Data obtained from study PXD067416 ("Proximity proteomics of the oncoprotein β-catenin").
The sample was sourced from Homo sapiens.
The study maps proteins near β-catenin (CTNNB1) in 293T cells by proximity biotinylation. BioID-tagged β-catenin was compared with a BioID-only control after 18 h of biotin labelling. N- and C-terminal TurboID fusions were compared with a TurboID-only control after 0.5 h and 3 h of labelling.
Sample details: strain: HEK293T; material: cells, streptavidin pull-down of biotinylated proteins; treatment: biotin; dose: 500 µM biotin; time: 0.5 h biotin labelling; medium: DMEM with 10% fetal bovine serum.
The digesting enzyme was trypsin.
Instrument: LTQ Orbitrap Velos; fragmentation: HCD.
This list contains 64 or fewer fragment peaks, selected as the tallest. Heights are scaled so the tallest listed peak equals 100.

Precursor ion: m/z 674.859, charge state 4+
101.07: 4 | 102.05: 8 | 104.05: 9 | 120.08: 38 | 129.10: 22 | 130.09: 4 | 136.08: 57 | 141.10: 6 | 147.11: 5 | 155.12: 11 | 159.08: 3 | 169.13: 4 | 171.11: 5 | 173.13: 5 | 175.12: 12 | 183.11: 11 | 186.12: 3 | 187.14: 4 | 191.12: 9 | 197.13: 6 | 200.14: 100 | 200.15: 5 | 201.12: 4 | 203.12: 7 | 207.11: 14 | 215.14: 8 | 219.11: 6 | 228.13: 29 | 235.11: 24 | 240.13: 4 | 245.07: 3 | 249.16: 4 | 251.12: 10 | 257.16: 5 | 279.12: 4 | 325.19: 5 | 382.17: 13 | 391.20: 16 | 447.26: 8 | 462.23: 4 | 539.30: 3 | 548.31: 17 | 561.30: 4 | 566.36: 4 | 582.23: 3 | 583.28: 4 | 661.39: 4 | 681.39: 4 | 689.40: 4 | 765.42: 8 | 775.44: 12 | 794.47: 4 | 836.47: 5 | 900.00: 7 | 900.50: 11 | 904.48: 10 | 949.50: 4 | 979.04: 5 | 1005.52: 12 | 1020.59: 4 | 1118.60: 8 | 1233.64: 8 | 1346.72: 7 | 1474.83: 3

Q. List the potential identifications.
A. NIYAFMGTPVQKLDLTENLTGSKR [99%]

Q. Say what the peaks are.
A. y1 at 175.12; y4 at 447.26; y5 at 548.31; y6 at 661.39; y7 at 775.44; y8 at 904.48; y9 at 1005.52; y10 at 1118.60; y11 at 1233.64; y12 at 1346.72; y13 at 1474.83; y16^2 at 900.00; y18^2 at 979.04; b2 at 228.13; b3 at 391.20; b4 at 462.23; a2 at 200.14; internal-GT at 159.08; internal-PV-CO at 169.13; internal-LT-CO at 187.14; internal-AF-CO at 191.12; internal-PV at 197.13; internal-YA-CO at 207.11; internal-LT at 215.14; internal-AF at 219.11; internal-YA at 235.11; internal-FM-CO at 251.12; internal-QK at 257.16; internal-FM at 279.12; internal-PVQ at 325.19; internal-YAF at 382.17; internal-PVQKL at 566.36; internal-PVQKLD at 681.39; Imm-Q at 101.07; Imm-E at 102.05; Imm-M at 104.05; Imm-F at 120.08; Imm-Y at 136.08; y16^2+i at 900.50

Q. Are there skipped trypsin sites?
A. After K12 and K23; 2 in total.